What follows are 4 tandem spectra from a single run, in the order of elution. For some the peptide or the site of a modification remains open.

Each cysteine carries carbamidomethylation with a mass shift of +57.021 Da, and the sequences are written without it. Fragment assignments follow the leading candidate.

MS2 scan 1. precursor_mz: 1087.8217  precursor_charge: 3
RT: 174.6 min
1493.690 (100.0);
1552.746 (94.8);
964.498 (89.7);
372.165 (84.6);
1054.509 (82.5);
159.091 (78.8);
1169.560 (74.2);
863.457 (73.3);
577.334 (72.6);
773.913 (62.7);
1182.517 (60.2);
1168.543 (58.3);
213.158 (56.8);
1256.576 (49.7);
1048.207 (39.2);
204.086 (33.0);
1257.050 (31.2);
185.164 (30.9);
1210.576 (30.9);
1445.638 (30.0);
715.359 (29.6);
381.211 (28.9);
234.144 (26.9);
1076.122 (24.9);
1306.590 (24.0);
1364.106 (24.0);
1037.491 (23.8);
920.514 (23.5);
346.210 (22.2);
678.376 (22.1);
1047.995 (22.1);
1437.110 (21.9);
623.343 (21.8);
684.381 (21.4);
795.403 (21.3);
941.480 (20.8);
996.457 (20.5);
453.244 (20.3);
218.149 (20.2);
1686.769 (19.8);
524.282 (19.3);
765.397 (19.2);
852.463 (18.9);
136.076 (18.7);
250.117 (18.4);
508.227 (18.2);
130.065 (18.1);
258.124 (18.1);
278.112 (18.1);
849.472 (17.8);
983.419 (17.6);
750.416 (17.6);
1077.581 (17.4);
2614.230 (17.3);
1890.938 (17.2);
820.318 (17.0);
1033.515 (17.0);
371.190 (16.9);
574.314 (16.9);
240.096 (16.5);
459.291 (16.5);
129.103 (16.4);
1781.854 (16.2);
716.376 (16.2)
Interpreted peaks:
218.149 y(2)
346.210 y(3)
459.291 y(4)
574.314 y(5)
1054.509 y(9)
1168.543 y(10)
1182.517 y(22) 2+
1306.590 y(24) 2+
258.124 b(2)
372.165 b(3)
129.103 y(1)-H2O
1037.491 y(9)-NH3
136.076 imm(Y)
159.091 imm(W)
Peptide: WANYNTFGSAEAATSDDYKNPGYYDIQAK selected as M+1
Chance of being right: 0.75
Other possibilities: WANYN(+0.98)TFGSAEAATSDDYKNPGYYDIQAK - 0.10
The 1 Da shift has two readings: isotope or deamidation.

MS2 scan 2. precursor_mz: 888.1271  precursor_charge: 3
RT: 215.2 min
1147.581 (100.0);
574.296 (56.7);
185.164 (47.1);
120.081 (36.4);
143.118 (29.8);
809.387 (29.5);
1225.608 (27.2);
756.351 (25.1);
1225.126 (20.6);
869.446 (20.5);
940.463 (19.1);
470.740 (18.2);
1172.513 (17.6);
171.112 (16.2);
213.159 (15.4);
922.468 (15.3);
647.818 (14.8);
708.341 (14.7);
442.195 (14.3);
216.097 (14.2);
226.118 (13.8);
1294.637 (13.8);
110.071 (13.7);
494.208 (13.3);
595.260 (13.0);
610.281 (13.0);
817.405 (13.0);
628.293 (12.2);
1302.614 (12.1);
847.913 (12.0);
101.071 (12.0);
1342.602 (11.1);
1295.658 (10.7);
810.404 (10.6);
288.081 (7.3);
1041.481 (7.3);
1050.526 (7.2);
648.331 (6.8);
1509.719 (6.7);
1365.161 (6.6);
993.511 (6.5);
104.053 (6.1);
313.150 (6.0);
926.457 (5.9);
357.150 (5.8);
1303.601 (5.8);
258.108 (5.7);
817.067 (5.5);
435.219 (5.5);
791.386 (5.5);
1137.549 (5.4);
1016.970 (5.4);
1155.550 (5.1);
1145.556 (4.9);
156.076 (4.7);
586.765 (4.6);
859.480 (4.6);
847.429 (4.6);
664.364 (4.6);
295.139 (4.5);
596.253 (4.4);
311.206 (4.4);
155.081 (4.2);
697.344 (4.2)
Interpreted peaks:
156.076 y(1)
357.150 y(4)
494.208 y(5)
595.260 y(6)
708.341 y(7)
809.387 y(8)
922.468 y(9)
993.511 y(10)
1050.526 y(11)
1147.581 y(12)
574.296 y(12) 2+
1294.637 y(13)
647.818 y(13) 2+
1509.719 y(15)
847.429 y(17) 2+
817.067 y(24) 3+
213.159 b(2)
1225.126 b(24) 2+
791.386 y(8)-H2O
185.164 a(2)
155.081 int(PG)
216.097 int(SQ)
226.118 int(PGA)
258.108 int(QE)
295.139 int(PSQ-H2O)
313.150 int(PSQ)
628.293 int(PSQESV)
101.071 imm(Q)
110.071 imm(H)
120.081 imm(F)
817.405 y(24) 3+ M+1
Peptide: VIPSQESVQLASQFPGAITLTHSGGH selected as M+1
Chance of being right: 0.90
Protein's organism: Homo sapiens

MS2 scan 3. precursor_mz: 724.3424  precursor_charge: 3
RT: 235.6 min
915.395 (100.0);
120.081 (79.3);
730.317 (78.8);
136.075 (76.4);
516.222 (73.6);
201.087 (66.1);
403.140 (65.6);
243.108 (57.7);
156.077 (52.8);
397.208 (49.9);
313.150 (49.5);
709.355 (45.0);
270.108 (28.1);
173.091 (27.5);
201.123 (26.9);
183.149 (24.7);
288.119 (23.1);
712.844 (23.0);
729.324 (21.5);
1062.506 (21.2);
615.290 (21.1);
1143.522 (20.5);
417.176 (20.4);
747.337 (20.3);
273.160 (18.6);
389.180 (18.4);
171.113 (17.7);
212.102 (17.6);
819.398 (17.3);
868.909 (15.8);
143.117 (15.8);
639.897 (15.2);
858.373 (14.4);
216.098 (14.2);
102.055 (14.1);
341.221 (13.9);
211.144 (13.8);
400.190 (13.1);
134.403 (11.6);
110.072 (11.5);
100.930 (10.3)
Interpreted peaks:
156.077 y(1)
243.108 y(2)
403.140 y(3)
516.222 y(4)
615.290 y(5)
730.317 y(6)
858.373 y(7)
915.395 y(8)
712.844 y(13) 2+
868.909 y(16) 2+
201.087 b(2)
288.119 b(3)
747.337 b(7)
1143.522 b(11)
270.108 b(3)-H2O
417.176 b(4)-H2O
729.324 b(7)-H2O
173.091 a(2)
143.117 int(LG-CO)
171.113 int(LG)
183.149 int(PL-CO)
211.144 int(PL)
212.102 int(PN)
216.098 int(NT)
313.150 int(PNT)
397.208 int(PLAD)
102.055 imm(E)
110.072 imm(H)
120.081 imm(F)
Peptide: AESFPNTPLADLGQDVICSH
Chance of being right: 0.99
Mass error: +2.4 ppm | Protein's organism: Homo sapiens

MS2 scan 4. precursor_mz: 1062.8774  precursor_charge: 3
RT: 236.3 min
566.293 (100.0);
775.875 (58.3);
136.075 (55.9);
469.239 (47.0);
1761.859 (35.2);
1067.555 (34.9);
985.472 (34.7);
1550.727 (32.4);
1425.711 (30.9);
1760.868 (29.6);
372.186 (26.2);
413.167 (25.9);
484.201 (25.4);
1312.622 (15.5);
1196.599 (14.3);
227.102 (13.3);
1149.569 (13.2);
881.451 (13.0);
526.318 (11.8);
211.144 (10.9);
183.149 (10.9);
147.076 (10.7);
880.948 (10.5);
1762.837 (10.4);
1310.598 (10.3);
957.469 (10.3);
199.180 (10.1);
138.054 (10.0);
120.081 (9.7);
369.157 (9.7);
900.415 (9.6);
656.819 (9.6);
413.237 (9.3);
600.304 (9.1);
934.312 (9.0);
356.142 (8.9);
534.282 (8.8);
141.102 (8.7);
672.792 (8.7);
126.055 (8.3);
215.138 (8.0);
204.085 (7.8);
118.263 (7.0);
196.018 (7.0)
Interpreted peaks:
147.076 y(1)
372.186 y(3)
469.239 y(4)
566.293 y(5)
1067.555 y(10)
534.282 y(10) 2+
1550.727 y(14)
775.875 y(14) 2+
1760.868 y(16)
880.948 y(16) 2+
526.318 b(5)
1149.569 b(11)
1312.622 b(12)
1425.711 b(13)
199.180 a(2)
183.149 int(LP-CO)
211.144 int(LP)
227.102 int(PE)
356.142 int(PEE)
413.237 int(LLDA)
484.201 int(PEEQ)
136.075 imm(Y)
881.451 y(16) 2+ M+1
1761.859 y(16) M+1
Peptide: LLLDAPAEDPNYLPLPEEQPGPHLPPPQQ selected as M+1
Chance of being right: 0.90
Protein's organism: Homo sapiens

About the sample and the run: Sample species: Homo sapiens. Sample details: fraction: 06. Fragmentation method: HCD.